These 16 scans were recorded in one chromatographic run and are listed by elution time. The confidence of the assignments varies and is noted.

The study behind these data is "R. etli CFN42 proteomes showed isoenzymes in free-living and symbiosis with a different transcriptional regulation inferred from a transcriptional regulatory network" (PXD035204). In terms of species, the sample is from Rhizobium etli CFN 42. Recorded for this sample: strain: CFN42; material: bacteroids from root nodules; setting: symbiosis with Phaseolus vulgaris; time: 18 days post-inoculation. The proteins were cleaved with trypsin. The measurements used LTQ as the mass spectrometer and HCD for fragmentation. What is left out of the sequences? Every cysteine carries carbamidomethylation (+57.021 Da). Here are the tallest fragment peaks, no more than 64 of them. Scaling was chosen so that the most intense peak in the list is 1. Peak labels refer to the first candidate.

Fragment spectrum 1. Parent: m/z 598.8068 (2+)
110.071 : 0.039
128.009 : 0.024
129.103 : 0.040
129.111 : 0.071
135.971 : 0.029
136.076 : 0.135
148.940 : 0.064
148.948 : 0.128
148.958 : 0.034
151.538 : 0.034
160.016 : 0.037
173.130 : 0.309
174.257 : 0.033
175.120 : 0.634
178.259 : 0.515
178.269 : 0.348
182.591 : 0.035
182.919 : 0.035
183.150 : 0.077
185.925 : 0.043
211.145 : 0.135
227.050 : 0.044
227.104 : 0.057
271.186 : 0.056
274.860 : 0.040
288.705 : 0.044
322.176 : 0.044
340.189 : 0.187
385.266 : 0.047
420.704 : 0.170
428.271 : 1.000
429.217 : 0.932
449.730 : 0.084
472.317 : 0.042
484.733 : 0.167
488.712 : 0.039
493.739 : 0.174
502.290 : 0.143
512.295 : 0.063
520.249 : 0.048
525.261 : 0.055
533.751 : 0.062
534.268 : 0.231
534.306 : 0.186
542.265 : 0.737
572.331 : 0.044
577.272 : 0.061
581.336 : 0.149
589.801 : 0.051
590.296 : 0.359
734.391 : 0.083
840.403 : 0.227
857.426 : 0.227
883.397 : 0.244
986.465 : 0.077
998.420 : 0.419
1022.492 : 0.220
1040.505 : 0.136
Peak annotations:
175.120 y1 +R
502.290 y4 +NGR
857.426 y7 +PEE
429.217 y7²⁺
986.465 y8 +E
493.739 y8²⁺
542.265 y9²⁺ +P
211.145 b2 +LP
340.189 b3 +E
1022.492 b9
840.403 y7-NH3
420.704 y7-NH3²⁺
484.733 y8-H2O²⁺
533.751 y9-NH3²⁺
322.176 b3-H2O
183.150 a2
589.801 precursor-H2O²⁺
590.296 precursor-NH3²⁺
227.104 int. PE
Possible identities:
- LPEPEENGRR - leaning, 70%
- other - doubtful, 30%

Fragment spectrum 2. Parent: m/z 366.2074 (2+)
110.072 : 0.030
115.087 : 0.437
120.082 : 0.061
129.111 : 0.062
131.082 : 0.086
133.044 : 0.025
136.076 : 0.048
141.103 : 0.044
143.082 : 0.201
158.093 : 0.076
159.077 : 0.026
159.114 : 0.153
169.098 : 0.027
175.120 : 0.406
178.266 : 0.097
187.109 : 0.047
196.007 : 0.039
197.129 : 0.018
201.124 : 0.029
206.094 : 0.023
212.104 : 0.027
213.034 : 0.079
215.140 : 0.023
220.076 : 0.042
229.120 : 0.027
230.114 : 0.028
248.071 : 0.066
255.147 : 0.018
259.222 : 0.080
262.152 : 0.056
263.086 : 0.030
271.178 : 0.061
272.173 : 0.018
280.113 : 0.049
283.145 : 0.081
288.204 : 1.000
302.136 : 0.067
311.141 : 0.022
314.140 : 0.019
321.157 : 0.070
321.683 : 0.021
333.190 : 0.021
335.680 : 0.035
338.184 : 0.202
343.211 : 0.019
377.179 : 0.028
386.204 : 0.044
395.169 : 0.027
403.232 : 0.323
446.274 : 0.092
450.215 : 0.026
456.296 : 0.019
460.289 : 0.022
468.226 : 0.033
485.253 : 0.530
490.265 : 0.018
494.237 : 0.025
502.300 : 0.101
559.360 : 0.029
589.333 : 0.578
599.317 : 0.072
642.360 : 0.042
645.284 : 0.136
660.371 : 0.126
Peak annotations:
175.120 y1 +R
288.204 y2 +L
403.232 y3 +D
502.300 y4 +V
589.333 y5 +S
660.371 y6 +A
143.082 b2 +AA
230.114 b3 +S
158.093 y1-NH3
271.178 y2-NH3
386.204 y3-NH3
642.360 y6-H2O
321.683 y6-H2O²⁺
212.104 b3-H2O
115.087 a2
131.082 int. AS-CO
159.077 int. AS
159.114 int. SV-CO
169.098 int. SV-H2O
187.109 int. SV
201.124 int. DL-CO
229.120 int. DL
302.136 int. SVD
Possible identities:
- AASVDLR - fairly confident, 95%

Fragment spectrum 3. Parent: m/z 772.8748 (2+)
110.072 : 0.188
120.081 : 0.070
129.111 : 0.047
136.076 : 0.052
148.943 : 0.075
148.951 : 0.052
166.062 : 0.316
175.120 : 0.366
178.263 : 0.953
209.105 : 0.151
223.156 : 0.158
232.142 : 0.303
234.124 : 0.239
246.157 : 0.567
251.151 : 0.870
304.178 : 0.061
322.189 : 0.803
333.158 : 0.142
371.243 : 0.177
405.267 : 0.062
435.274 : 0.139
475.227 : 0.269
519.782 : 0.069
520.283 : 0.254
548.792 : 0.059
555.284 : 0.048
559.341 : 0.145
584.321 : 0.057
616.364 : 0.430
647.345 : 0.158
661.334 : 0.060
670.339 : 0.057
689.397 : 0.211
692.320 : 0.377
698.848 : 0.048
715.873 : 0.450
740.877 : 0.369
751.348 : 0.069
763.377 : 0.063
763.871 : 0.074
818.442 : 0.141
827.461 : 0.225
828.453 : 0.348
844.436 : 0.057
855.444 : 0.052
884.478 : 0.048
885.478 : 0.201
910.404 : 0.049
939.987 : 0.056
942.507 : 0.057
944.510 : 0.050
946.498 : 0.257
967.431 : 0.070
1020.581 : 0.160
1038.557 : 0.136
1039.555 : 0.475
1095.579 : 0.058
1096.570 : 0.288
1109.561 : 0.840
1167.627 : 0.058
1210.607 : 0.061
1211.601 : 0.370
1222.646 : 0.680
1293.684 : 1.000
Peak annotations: -
Possible identities: none found

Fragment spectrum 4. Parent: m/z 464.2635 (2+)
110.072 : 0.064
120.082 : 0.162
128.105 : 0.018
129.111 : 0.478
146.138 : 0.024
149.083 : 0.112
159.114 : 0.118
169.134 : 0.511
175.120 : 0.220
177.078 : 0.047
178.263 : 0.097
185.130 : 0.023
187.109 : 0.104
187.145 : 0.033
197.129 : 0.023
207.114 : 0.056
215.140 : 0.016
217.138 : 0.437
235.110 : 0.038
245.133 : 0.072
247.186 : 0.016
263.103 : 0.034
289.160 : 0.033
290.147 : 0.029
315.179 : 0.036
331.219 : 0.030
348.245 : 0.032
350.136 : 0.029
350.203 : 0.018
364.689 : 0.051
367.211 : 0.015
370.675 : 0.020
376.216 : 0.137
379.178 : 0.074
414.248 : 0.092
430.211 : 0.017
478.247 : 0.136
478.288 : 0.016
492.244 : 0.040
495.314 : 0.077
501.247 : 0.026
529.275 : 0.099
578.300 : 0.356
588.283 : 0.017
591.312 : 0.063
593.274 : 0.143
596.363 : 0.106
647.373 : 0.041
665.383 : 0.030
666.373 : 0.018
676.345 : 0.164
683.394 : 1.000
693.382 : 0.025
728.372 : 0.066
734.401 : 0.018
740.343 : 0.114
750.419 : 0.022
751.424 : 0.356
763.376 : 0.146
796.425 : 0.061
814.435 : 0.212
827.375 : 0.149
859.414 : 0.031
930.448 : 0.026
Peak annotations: -
Possible identities: no peptide assigned
Several fragments fit a peptide of similar m/z: VSFDVGM[Oxidation]R (2+, m/z 463.73): y1 175.120, b2 187.109, y3 379.178, y4 478.247, y5 593.274, y6 740.343, y7 827.375

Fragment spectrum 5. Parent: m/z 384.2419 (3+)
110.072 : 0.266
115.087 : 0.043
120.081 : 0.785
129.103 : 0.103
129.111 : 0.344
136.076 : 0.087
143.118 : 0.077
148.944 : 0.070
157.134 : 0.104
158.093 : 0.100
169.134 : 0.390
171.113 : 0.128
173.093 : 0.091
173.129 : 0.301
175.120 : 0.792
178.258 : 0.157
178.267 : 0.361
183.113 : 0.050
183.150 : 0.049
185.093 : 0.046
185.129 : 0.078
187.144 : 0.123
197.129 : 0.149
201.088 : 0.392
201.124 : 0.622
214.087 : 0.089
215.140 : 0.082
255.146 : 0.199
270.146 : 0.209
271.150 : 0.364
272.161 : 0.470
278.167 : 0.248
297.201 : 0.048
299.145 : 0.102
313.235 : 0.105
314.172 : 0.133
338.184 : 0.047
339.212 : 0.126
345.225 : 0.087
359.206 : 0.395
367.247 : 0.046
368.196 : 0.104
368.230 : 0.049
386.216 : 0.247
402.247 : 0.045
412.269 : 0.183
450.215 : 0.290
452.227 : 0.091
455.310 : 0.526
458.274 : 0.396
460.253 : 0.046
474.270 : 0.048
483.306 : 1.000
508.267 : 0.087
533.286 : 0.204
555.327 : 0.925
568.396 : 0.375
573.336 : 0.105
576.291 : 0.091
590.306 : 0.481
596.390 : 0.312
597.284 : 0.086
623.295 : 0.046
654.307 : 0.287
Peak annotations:
175.120 y1 +R
359.206 y3 +SP
458.274 y4 +V
555.327 y5 +P
278.167 y5²⁺
412.269 b4
483.306 b5 +A
596.390 b6 +L
158.093 y1-NH3
255.146 y2-NH3
313.235 a3
455.310 a5
568.396 a6
Possible identities:
- RLAAALPVSPR - fairly confident, 90%

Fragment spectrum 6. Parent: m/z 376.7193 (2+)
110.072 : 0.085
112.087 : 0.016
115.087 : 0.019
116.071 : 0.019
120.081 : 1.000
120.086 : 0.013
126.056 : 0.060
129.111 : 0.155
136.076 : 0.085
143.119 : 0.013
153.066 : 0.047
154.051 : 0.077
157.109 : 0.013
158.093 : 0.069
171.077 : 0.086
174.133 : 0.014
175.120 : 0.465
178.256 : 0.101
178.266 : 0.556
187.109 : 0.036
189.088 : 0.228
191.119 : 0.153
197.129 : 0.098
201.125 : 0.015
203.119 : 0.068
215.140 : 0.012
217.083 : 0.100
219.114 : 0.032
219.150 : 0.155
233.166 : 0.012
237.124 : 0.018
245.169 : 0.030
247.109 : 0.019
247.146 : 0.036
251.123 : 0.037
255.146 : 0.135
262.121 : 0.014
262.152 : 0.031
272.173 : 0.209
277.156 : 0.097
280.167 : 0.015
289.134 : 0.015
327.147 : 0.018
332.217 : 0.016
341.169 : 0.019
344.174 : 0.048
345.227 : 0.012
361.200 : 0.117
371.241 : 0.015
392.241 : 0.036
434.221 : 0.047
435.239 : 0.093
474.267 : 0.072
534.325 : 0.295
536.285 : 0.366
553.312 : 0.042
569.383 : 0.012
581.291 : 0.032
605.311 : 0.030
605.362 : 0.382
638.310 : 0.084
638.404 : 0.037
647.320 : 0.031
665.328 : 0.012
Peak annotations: -
Possible identities: none found

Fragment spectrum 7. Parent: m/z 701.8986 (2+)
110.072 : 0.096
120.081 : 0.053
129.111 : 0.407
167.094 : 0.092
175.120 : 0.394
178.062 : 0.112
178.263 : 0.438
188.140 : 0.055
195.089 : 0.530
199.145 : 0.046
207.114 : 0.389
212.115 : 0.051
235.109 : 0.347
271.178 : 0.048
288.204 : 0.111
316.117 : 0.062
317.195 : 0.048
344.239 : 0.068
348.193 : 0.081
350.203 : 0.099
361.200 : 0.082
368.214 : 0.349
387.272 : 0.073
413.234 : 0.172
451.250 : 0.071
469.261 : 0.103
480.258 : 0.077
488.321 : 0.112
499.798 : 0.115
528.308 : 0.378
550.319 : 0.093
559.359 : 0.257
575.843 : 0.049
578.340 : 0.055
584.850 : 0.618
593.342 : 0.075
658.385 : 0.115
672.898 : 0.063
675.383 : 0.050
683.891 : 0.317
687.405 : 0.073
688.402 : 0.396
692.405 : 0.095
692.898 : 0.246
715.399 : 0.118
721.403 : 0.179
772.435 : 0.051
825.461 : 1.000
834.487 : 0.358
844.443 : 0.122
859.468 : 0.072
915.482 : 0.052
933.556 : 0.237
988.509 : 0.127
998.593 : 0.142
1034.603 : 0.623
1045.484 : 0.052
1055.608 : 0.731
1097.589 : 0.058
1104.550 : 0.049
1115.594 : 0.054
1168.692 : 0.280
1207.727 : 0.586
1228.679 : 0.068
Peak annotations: -
Possible identities: unidentified

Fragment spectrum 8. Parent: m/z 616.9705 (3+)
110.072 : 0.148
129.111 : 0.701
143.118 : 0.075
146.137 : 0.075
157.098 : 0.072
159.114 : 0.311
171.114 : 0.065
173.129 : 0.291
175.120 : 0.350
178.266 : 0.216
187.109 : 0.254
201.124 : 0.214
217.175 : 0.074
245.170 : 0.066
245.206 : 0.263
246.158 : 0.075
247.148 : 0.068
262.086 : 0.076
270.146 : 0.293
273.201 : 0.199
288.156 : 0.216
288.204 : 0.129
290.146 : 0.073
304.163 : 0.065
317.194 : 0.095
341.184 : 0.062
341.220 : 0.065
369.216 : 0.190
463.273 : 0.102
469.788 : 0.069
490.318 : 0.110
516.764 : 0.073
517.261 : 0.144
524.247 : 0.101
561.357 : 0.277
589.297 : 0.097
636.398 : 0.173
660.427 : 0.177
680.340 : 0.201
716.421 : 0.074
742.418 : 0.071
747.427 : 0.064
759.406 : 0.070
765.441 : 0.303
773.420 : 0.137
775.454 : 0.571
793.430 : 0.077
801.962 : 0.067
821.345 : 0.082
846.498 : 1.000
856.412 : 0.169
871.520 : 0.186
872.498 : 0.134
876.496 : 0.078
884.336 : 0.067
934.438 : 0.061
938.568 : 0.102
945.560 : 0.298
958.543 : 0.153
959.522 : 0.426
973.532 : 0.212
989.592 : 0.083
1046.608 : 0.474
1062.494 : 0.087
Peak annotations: -
Possible identities: unidentified

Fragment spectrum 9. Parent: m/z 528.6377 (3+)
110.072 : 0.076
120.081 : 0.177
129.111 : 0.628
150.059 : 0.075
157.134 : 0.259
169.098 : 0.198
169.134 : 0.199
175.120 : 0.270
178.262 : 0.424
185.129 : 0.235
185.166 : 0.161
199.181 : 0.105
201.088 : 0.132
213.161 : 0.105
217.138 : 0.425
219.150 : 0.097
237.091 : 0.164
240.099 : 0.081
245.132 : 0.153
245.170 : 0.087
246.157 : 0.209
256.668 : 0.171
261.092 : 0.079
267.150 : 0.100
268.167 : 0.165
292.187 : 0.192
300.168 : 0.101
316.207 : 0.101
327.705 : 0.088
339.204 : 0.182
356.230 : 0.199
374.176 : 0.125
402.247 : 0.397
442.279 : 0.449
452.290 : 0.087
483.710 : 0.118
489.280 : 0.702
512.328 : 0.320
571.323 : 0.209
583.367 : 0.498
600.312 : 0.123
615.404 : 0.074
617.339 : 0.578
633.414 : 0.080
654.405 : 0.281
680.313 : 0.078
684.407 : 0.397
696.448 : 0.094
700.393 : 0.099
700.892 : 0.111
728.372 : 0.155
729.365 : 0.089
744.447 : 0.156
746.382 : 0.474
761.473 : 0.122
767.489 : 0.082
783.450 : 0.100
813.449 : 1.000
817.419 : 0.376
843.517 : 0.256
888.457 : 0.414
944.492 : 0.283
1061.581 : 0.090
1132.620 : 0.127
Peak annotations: -
Possible identities: no confident match

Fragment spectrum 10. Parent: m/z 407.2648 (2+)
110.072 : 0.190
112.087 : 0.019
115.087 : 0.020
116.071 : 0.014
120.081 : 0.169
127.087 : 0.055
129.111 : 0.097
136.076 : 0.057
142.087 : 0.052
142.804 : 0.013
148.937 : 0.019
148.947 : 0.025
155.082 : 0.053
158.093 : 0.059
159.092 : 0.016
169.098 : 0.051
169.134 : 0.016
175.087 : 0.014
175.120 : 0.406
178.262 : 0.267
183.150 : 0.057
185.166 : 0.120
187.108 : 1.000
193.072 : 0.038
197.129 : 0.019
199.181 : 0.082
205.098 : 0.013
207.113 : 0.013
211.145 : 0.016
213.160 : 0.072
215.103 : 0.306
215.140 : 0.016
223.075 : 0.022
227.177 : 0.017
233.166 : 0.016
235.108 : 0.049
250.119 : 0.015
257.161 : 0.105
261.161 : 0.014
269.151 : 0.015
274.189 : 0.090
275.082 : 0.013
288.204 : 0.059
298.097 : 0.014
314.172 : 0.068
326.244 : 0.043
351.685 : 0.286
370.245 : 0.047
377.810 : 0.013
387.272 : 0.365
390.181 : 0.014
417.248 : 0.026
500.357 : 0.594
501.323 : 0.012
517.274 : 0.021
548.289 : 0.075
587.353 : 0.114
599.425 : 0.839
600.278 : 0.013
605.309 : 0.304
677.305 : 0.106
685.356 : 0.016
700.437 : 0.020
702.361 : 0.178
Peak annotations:
175.120 y1 +R
274.189 y2 +V
387.272 y3 +I
500.357 y4 +L
599.425 y5 +V
215.103 b2 +DV
314.172 b3 +V
158.093 y1-NH3
257.161 y2-NH3
370.245 y3-NH3
187.108 a2
185.166 int. VL-CO
199.181 int. LI-CO
213.160 int. VL
227.177 int. LI
326.244 int. VLI
112.087 immonium R-NH3
Possible identities:
- DVVLIVR - leaning, 80%
- other - doubtful, 20%

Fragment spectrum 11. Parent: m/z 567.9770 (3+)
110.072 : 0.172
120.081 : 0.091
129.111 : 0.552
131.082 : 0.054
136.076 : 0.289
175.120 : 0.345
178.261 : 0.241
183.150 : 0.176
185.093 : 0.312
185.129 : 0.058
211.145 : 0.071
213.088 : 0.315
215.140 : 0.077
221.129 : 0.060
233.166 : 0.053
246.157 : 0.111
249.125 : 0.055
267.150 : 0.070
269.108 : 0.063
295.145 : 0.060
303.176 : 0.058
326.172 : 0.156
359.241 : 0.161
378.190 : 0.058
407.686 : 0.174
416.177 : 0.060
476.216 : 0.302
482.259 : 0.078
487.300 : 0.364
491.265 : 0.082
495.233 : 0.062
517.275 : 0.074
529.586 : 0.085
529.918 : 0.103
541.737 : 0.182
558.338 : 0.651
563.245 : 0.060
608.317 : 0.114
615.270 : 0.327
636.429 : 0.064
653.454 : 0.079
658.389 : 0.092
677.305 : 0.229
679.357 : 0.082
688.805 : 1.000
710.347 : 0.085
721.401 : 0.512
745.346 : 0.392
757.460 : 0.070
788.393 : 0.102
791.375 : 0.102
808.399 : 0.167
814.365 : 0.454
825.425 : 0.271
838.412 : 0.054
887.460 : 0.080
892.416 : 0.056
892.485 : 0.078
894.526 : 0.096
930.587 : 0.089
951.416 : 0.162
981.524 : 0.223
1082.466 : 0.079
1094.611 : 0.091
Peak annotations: -
Possible identities: no peptide assigned
Several fragments fit a peptide of similar m/z: DPIFFMHHCNIDR (3+, m/z 567.93): y1 175.120, b2 213.088, b3 326.172, y4 517.275, y5 677.305, y6 814.365, y7 951.416, y8 1082.466

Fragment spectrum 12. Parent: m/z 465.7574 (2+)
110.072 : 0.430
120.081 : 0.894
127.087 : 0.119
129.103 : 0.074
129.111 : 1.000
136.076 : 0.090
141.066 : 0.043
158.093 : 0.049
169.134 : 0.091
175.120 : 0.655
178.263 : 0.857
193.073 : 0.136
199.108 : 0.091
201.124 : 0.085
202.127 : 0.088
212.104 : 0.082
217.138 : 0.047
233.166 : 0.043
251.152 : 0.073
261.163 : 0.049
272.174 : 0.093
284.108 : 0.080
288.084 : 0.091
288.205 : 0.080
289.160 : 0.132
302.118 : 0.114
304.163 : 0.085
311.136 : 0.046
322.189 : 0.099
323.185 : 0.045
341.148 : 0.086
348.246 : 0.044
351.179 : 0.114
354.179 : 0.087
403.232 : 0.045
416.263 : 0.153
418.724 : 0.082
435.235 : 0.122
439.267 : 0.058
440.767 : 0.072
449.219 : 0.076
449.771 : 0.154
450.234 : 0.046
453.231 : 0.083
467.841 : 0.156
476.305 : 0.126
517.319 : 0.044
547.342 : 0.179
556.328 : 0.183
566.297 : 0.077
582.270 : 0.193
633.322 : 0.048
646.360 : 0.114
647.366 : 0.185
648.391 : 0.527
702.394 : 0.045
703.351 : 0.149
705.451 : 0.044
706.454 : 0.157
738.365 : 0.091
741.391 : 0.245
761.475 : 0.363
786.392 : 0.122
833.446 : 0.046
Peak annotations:
175.120 y1 +R
304.163 y2 +E
403.232 y3 +V
702.394 y5 +WL
158.093 y1-NH3
201.124 a2
Possible identities:
- EVWLVER - tentative, 50%
- other - tentative, 50%

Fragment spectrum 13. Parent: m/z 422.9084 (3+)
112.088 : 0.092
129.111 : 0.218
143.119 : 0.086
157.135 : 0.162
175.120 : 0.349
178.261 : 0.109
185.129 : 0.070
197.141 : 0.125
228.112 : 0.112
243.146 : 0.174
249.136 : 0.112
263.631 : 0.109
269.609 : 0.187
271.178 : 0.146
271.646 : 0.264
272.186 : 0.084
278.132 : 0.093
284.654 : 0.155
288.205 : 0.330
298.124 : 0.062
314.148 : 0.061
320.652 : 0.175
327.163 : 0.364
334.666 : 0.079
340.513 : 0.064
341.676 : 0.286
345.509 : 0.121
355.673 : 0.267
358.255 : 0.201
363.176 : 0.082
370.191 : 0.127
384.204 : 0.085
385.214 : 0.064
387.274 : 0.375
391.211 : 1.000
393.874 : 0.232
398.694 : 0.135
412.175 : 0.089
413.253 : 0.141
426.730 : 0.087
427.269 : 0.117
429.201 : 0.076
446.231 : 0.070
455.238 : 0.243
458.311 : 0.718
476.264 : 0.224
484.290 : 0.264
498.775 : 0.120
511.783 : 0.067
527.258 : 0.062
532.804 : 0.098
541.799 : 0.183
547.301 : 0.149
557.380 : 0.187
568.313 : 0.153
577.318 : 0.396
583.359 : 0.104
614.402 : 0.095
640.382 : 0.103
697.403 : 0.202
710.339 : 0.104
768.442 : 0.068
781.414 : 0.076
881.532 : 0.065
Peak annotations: -
Possible identities: no peptide assigned

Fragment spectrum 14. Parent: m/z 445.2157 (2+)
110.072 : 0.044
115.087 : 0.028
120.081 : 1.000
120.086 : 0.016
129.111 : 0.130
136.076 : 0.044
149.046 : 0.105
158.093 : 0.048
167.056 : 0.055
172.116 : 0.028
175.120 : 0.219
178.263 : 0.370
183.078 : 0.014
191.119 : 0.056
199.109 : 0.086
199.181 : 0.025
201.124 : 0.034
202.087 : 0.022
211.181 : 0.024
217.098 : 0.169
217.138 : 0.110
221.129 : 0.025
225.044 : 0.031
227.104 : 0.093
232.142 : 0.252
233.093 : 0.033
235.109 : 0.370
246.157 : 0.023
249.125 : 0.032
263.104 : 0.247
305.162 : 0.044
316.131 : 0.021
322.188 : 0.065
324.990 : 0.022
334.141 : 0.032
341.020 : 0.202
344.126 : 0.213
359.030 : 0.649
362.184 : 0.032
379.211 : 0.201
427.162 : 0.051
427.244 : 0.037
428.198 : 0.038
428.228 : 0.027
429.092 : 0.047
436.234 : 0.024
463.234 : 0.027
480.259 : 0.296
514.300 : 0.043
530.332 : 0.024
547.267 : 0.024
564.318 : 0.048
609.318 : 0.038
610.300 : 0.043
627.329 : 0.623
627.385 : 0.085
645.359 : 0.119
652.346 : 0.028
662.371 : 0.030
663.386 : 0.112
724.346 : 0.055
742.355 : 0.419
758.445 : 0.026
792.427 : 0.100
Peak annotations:
175.120 y1 +R
322.188 y2 +F
379.211 y3 +G
480.259 y4 +T
627.329 y5 +F
742.355 y6 +D
263.104 b2 +FD
158.093 y1-NH3
305.162 y2-NH3
362.184 y3-NH3
463.234 y4-NH3
609.318 y5-H2O
610.300 y5-NH3
724.346 y6-H2O
235.109 a2
221.129 int. FT-CO
249.125 int. FT
120.081 immonium F
Possible identities:
- FDFTGFR - confident, 99%

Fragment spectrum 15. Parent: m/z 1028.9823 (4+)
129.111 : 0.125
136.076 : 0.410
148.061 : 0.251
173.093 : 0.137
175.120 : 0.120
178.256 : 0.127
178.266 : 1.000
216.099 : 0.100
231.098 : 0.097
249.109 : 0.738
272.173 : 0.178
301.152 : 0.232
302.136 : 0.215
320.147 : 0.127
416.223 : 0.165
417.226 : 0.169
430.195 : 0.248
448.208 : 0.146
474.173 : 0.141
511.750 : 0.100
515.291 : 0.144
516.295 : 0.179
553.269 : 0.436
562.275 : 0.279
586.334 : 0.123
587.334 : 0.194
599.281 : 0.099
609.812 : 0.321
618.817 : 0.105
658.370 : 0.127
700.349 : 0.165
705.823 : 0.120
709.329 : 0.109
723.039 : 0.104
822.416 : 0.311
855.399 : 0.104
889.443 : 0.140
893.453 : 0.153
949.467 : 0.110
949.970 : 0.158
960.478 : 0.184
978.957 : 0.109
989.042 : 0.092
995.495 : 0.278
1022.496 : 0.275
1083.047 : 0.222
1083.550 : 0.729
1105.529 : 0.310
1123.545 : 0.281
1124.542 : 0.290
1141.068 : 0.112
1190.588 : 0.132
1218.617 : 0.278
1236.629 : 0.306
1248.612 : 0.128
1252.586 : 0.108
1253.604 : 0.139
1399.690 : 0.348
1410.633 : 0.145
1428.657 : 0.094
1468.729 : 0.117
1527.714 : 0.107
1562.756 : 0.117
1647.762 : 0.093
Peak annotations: -
Possible identities: unidentified

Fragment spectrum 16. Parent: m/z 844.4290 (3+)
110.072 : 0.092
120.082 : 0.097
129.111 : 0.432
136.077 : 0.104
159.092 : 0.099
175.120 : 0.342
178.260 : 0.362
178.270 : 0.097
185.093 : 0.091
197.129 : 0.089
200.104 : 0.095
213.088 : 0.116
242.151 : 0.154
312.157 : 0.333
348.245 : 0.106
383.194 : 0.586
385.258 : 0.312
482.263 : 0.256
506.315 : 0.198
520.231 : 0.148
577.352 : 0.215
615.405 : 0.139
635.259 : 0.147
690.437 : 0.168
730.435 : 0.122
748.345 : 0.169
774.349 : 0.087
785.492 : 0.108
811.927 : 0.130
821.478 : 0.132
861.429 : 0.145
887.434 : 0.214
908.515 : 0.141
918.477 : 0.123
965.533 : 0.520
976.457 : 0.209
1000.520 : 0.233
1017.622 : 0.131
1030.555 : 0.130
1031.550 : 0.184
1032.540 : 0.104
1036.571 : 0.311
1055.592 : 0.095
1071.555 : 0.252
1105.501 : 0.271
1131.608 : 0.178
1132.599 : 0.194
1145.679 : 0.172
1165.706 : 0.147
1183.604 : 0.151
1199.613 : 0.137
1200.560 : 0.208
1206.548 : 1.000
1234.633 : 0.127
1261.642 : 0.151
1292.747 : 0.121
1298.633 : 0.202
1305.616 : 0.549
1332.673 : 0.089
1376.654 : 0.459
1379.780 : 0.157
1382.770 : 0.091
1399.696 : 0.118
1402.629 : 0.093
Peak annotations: -
Possible identities: none found